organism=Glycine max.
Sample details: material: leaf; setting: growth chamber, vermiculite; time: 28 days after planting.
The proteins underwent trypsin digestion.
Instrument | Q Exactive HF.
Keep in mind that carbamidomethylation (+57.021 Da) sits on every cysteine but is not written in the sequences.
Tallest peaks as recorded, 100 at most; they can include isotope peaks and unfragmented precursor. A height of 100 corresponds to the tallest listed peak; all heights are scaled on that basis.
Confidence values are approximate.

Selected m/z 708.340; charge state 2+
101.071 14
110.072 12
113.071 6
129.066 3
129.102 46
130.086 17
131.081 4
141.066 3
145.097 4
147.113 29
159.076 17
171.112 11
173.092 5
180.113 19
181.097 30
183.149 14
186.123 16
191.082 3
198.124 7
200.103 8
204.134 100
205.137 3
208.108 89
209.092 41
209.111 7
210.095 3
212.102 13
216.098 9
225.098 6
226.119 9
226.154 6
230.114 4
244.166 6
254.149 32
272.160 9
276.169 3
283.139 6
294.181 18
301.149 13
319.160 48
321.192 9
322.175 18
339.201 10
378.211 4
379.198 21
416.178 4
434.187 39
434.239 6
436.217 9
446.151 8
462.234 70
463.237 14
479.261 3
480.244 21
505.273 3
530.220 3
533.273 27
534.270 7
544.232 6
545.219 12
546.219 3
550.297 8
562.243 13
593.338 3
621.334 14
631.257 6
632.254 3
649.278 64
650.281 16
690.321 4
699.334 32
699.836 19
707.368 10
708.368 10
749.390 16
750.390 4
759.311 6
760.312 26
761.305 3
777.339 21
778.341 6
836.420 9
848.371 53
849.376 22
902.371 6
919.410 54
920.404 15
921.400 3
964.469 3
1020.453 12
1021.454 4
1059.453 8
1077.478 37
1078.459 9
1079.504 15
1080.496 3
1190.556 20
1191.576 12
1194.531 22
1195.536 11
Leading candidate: QPIGTAAQSQDDGK (prob. 0.99)
Mods: none | Formula: C57H94N18O24 | Calculated monoisotopic mass: 1414.6688 Da | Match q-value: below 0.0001 | Measured neutral mass: 1414.665 Da
Interpreted peaks: [(101.071, "a1"), (129.102, "y1-H2O"), (130.086, "y1-NH3"), (131.081, "internal GT-CO"), (141.066, "internal GT-H2O"), (145.097, "internal TA-CO"), (147.113, "y1"), (159.076, "internal GT"), (171.112, "internal IG"), (173.092, "internal TA"), (186.123, "y2-H2O"), (198.124, "a2"), (200.103, "internal AQ"), (204.134, "y2"), (205.137, "y2 13C"), (208.108, "b2-H2O"), (209.092, "b2-NH3"), (209.111, "b2-H2O 13C"), (210.095, "b2-NH3 13C"), (212.102, "internal GTA-H2O"), (216.098, "internal QS"), (226.119, "b2"), (230.114, "internal GTA"), (254.149, "internal IGT-H2O"), (272.160, "internal IGT"), (301.149, "y3-H2O"), (319.160, "y3"), (321.192, "b3-H2O"), (322.175, "b3-NH3"), (339.201, "b3"), (378.211, "b4-H2O"), (379.198, "b4-NH3"), (416.178, "y4-H2O"), (434.187, "y4"), (446.151, "internal SQDD"), (479.261, "b5-H2O"), (480.244, "b5-NH3"), (544.232, "y5-H2O"), (545.219, "y5-NH3"), (546.219, "y5-NH3 13C"), (550.297, "b6-H2O"), (562.243, "y5"), (621.334, "b7-H2O"), (649.278, "y6"), (650.281, "y6 13C"), (699.334, "prec-H2O(2+)"), (699.836, "prec-H2O(2+) 13C"), (749.390, "b8-H2O"), (750.390, "b8-H2O 13C"), (760.312, "y7-NH3"), (777.339, "y7"), (778.341, "y7 13C"), (836.420, "b9-H2O"), (848.371, "y8"), (849.376, "y8 13C"), (919.410, "y9"), (1020.453, "y10"), (1021.454, "y10 13C"), (1077.478, "y11"), (1079.504, "b11-H2O"), (1190.556, "y12"), (1194.531, "b12-H2O"), (1195.536, "b12-H2O 13C")]